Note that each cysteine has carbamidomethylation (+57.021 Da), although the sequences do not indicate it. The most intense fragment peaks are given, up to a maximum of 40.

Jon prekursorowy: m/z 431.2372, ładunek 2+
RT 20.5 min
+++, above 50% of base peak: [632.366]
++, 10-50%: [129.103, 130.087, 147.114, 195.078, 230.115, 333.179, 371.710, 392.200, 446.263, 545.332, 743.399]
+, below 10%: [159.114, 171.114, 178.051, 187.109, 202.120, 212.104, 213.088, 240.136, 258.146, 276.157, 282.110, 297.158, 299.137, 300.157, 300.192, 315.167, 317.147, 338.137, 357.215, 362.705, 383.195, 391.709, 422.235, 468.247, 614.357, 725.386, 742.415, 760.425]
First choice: TQSVLGEK
ID confidence: confident
Theoretical neutral mass: 860.4603 Da | Mass error: -0.6 ppm | Backbone bonds with an ion: 7 of 7 | Precursor neutral mass: 860.460 Da | Order not fixed by the main ion series: none
Peak assignments:
- 129.103: y1-H2O
- 130.087: y1-NH3
- 147.114: y1
- 159.114: int(SV-CO)
- 171.114: int(LG)
- 187.109: int(SV)
- 202.120: a2
- 212.104: b2-H2O
- 213.088: b2-NH3
- 230.115: b2
- 258.146: y2-H2O
- 276.157: y2
- 299.137: b3-H2O
- 300.157: int(LGE)
- 300.192: int(SVL)
- 315.167: y3-H2O
- 317.147: b3
- 333.179: y3
- 357.215: int(SVLG)
- 371.710: y7-H2O^2
- 422.235: p-H2O^2
- 446.263: y4
- 545.332: y5
- 614.357: y6-H2O
- 632.366: y6
- 742.415: y7-H2O
- 743.399: y7-NH3
- 760.425: y7

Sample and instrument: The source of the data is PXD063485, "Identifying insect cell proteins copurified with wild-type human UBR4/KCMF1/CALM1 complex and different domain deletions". Taxonomy: Trichoplusia ni. Sample details: strain: High Five cells; material: purified recombinant human UBR4/KCMF1/CALM1 complex with copurified insect proteins; extract: HisTrap affinity and size-exclusion purification. Protease used: trypsin. Mass spectrometer: Orbitrap Exploris 480. Fragmentation method: HCD.